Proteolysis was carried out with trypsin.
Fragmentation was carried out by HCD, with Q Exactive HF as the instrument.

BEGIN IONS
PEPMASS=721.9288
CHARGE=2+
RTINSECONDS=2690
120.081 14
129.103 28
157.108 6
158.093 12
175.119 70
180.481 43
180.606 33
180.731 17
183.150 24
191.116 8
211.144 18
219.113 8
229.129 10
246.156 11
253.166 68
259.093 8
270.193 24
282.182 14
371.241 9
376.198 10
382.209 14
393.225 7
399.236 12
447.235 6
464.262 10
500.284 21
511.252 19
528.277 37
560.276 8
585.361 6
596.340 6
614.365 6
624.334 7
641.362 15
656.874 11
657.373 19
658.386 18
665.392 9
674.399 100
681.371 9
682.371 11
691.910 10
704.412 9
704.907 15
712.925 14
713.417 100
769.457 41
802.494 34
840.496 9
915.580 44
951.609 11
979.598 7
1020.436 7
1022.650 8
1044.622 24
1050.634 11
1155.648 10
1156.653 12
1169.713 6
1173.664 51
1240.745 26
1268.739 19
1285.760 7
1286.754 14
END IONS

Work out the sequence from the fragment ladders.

The precursor at m/z 721.9288, charge 2+, has a neutral mass of 1441.843 Da.

The y ladder begins at 19.018 (water plus a proton) and is read from the C-terminus:
y1 175.119: +156.101 = R
y2 246.156: +71.037 = A
y3 393.225: +147.069 = F
y4 464.262: +71.037 = A
y6 674.399: +210.137 = tentatively L/I + P, order unknown
y7 802.494: +128.095 = K
y8 915.580: +113.086 = L/I
y9 1044.622: +129.042 = E
y10 1173.664: +129.042 = E
From the last y ion up to MH+: 269.19 = tentatively L/I + R, order unknown

With a proton (1.007) as the starting point, the b ladder from the N-terminus reads:
b2 270.193: +269.186 = tentatively L/I + R, order unknown
b3 399.236: +129.043 = E
b4 528.277: +129.041 = E
b5 641.362: +113.085 = L/I
b6 769.457: +128.095 = K
b8 979.598: +210.141 = tentatively L/I + P, order unknown
b9 1050.634: +71.036 = A
b11 1268.739: +218.105 = tentatively A + F, order unknown
Last b ion to MH+ minus water: 156.10 = R

Sequence with mass gaps: {269.186}EELK{210.141}AFAR. L = Leu or Ile.

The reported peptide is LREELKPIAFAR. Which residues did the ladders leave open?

269.186 Da is LR, whose residues add up to 269.185.
210.141 Da is PI, whose residues add up to 210.137.
The peptide's calculated mass is 1441.841 Da.

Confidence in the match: 99%
Peak labels:
674.399 → y6
713.417 → parent-NH3++
175.119 → y1
253.166 → b2-NH3
1173.664 → y10
915.580 → y8
769.457 → b6
528.277 → b4
802.494 → y7
1240.745 → a11
270.193 → b2
1044.622 → y9
183.150 → int(PI-CO)
500.284 → a4
511.252 → b4-NH3
1268.739 → b11
657.373 → y6-NH3
211.144 → int(PI)
641.362 → b5
712.925 → parent-H2O++
120.081 → imm. F
382.209 → b3-NH3
282.182 → int(PIA)
158.093 → y1-NH3
399.236 → b3
1156.653 → y10-H2O 13C
656.874 → y11-NH3++
1050.634 → b9
246.156 → y2
376.198 → y3-NH3
464.262 → y4
1155.648 → y10-H2O
229.129 → y2-NH3
665.392 → y11++
371.241 → a3
219.113 → int(AF)
191.116 → int(AF-CO)
259.093 → int(EE)
979.598 → b8
624.334 → b5-NH3
393.225 → y3
157.108 → y1-H2O
447.235 → y4-NH3